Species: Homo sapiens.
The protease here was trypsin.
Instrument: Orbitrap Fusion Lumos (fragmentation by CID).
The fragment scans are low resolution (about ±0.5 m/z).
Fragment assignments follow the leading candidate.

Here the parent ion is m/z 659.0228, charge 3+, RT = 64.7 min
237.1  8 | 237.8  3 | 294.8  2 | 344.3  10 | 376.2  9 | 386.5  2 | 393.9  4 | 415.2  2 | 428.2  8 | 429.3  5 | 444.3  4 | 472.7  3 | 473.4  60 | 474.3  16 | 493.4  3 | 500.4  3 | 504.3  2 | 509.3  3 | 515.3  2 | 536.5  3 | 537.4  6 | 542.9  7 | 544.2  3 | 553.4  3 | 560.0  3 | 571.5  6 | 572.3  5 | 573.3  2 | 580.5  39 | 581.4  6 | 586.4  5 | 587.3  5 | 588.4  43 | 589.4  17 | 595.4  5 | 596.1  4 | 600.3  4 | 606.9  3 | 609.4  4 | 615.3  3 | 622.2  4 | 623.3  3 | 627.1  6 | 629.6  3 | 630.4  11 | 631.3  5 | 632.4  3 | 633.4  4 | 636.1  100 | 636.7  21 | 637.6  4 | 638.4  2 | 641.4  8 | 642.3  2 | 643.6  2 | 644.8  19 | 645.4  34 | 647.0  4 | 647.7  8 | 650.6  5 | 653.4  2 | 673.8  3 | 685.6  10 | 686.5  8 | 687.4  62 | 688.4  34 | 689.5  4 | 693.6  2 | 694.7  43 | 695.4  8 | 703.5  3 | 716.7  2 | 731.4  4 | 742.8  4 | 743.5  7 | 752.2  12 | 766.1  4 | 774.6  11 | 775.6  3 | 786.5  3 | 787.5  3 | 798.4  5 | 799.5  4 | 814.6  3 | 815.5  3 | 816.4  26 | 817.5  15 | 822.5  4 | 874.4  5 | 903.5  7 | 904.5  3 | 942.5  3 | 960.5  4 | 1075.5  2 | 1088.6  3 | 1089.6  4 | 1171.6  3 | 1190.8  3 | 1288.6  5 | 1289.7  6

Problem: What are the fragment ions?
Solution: 376.2 [y1 +K(tmt)], 473.4 [y2 +P], 237.1 [y2++], 588.4 [y3 +D], 687.4 [y4 +V], 344.3 [y4++], 786.5 [y5 +V], 580.5 [y9++], 774.6 [y13++], 428.2 [b4], 515.3 [b5 +S], 816.4 [b8 +DSV], 903.5 [b9 +S], 960.5 [b10 +G], 1088.6 [b11 +Q], 1288.6 [b13 +TV], 644.8 [b13++], 694.7 [b14++ +V], 752.2 [b15++ +D], 798.4 [b8-H2O], 942.5 [b10-H2O], 636.1 [b13-H2O++], 685.6 [b14-H2O++], 474.3 [y2 isotope], 589.4 [y3 isotope], 688.4 [y4 isotope], 817.5 [b8 isotope], 904.5 [b9 isotope]

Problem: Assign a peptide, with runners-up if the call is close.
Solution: LSQVSDSVSGQTVVDPK(tmt)
Conf.: 0.99